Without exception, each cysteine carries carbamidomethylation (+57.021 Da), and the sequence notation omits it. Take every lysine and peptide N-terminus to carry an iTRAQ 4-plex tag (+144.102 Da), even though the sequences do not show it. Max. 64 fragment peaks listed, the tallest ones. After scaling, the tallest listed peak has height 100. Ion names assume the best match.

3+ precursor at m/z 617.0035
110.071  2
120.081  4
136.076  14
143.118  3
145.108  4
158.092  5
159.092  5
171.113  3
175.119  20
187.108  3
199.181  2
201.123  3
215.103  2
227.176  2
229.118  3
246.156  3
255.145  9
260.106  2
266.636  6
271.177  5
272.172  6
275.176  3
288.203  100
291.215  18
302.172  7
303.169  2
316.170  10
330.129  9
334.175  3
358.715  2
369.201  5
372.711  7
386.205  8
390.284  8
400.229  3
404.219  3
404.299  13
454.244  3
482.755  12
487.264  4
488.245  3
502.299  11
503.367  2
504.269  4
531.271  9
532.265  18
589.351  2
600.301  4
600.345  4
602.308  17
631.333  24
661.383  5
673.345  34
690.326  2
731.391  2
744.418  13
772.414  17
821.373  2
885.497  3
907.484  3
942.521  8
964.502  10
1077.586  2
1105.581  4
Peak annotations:
| m/z | ion |
|---|---|
| 175.119 | y1 |
| 272.172 | y2 |
| 400.229 | y3 |
| 531.271 | y4 |
| 602.308 | y5 |
| 673.345 | y6 |
| 772.414 | y7 |
| 885.497 | y8 |
| 942.521 | y9 |
| 1105.581 | y10 |
| 369.201 | b2 |
| 532.265 | b3 |
| 266.636 | b3²⁺ |
| 631.333 | b4 |
| 316.170 | b4²⁺ |
| 744.418 | b5 |
| 372.711 | b5²⁺ |
| 907.484 | b6 |
| 454.244 | b6²⁺ |
| 964.502 | b7 |
| 482.755 | b7²⁺ |
| 1077.586 | b8 |
| 158.092 | y1-NH3 |
| 255.145 | y2-NH3 |
| 504.269 | a3 |
| 143.118 | int(GL-CO) |
| 171.113 | int(GL) |
| 260.106 | int(MQ) |
| 334.175 | int(LYG) |
| 110.071 | Imm-H |
| 136.076 | Imm-Y |
| 145.108 | tag ion |
Peptide: SHYVLYGLVAAMQPR (confidence 99%)
Monoisotopic mass: 1847.9838 Da; Error: +2.6 ppm; Explained intensity: 53%; Protein match: 26S proteasome non-ATPase regulatory subunit 2 (Psmd2, Q8VDM4); Protein positions: 814-828; Organism: Mus musculus; Measured neutral mass: 1847.989 Da

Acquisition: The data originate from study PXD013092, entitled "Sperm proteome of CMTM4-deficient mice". Source species: Mus musculus. Conditions of this sample: material: sperm; itraq mix: Cmtm4 knockout and wild type. enzyme=trypsin. Acquisition instrument: Q Exactive.